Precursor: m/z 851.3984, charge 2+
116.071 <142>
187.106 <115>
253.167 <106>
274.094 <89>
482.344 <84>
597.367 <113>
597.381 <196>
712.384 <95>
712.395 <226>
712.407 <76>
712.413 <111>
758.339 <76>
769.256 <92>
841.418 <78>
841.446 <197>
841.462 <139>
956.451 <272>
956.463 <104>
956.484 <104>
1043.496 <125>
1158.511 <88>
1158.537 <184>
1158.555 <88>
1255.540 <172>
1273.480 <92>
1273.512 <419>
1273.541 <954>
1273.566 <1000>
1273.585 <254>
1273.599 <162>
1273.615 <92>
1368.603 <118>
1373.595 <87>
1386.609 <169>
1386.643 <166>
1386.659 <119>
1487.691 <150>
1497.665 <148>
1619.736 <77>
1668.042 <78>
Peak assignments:
116.071,y1
187.106,y2
482.344,b4
597.367,b5
712.395,b6
841.446,b7
956.463,b8
1043.496,b9
1158.537,b10
1273.566,b11
1386.643,b12
758.339,b13^2
253.167,b2-NH3
1255.540,b11-H2O
1368.603,b12-H2O
1497.665,b13-H2O
Candidate: LRVLDDEDSDDLEAP (prob. 99%)
Precursor error: +4.8 ppm
Intensity explained: 43%
Bond coverage: 11 of 14
Protein: Interferon alpha/beta receptor 2 (IFNAR2, P48551)
Residues: 432-446
Taxon: Homo sapiens
Order not fixed by the main ion series: L1-L4

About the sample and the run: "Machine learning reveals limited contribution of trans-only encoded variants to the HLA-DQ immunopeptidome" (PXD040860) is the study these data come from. Species of origin: Homo sapiens. Sample conditions: run type: fraction series; strain: IHW09084; material: HLA-homozygous B lymphoblastoid cells; medium: RPMI with 15% fetal bovine serum and sodium pyruvate; extract: HLA-DQ-bound peptides (SPVL3 antibody affinity eluate); fraction: RP-HPLC fraction 20. Note that the peptides were measured with no protease digestion. Acquisition instrument: TripleTOF 5600.